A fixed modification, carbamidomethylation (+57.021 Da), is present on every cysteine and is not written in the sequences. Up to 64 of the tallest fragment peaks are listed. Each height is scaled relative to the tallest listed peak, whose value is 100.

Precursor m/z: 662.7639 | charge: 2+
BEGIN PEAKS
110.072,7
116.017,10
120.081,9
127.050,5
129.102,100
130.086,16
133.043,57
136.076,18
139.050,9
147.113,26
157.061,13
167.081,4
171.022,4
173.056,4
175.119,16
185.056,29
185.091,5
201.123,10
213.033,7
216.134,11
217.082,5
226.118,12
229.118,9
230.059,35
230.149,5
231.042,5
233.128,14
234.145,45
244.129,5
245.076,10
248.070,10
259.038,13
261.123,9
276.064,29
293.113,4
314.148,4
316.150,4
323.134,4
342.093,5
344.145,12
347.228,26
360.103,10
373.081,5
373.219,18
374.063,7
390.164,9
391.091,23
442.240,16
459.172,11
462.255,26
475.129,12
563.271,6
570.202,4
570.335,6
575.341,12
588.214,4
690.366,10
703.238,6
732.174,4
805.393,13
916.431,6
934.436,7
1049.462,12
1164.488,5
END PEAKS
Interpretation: CDDEDDIDLSK
Certainty: 99%
Mods: only the fixed ones
Elemental formula: C51H81N13O26S
Calculated mass: 1323.5136 Da
Bond coverage: 10 of 10
Precursor neutral mass: 1323.513 Da
Ion assignments: 147.113 -> y1; 234.145 -> y2; 347.228 -> y3; 462.255 -> y4; 575.341 -> y5; 690.366 -> y6; 805.393 -> y7; 934.436 -> y8; 1049.462 -> y9; 1164.488 -> y10; 276.064 -> b2; 391.091 -> b3; 129.102 -> y1-18; 130.086 -> y1-17; 216.134 -> y2-18; 916.431 -> y8-18; 373.081 -> b3-18; 732.174 -> b6-18; 133.043 -> a1; 248.070 -> a2; 201.123 -> int. LS; 217.082 -> int. DE-28; 229.118 -> int. DI; 245.076 -> int. DE; 316.150 -> int. DLS; 342.093 -> int. DDE-18; 344.145 -> int. DDI; 360.103 -> int. DDE; 459.172 -> int. DDID; 475.129 -> int. DDED

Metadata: Organisms in this study: Spodoptera frugiperda and Trichoplusia ni. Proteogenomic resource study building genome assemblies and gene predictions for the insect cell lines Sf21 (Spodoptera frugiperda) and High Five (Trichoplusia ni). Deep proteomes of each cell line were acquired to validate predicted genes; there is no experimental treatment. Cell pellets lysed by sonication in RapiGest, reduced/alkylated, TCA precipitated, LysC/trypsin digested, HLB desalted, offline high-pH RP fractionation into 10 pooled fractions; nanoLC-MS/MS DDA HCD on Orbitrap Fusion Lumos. Experimental condition: strain: Sf21; material: cells; extract: tryptic peptides, high pH reversed-phase prefractionated; method: MaxQuant Andromeda peak list, HCD FTMS. Digest: trypsin. The software merged each recognised isotope cluster into one peak at charge 1.